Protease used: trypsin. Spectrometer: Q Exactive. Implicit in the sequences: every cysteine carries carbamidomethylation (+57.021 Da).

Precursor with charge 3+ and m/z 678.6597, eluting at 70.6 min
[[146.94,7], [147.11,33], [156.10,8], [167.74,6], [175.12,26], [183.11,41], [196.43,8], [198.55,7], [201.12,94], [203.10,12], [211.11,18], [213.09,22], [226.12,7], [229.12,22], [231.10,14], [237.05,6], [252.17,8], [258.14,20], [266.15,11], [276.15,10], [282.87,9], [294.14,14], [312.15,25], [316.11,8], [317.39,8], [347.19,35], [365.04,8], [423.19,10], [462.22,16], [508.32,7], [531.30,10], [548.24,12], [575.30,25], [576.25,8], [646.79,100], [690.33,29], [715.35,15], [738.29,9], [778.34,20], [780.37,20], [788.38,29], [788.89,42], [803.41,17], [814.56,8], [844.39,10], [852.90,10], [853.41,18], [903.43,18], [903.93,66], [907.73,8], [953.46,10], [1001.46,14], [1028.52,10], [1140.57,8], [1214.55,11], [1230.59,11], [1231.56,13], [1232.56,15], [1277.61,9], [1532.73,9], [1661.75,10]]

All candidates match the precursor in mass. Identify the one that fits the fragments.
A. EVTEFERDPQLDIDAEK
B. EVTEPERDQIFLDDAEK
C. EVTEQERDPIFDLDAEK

A: EVTEFERDPQLDIDAEK. The number of matched b and y ions is 14 for A, 10 for B and 11 for C.

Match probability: 99%
Marked peaks: 147.11 y(1); 201.12 a(2); 211.11 b(2)-H2O; 229.12 b(2); 258.14 y(2)-H2O; 276.15 y(2); 312.15 b(3)-H2O; 316.11 int. DAE; 347.19 y(3); 462.22 y(4); 548.24 int. FERD; 575.30 y(5); 690.33 y(6); 788.38 y(13)++; 788.89 y(13)++ iso1; 803.41 y(7); 844.39 b(14)++; 852.90 y(14)++; 853.41 y(14)++ iso1; 903.43 y(15)++; 1028.52 y(9); 1231.56 b(10); 1232.56 b(10) iso1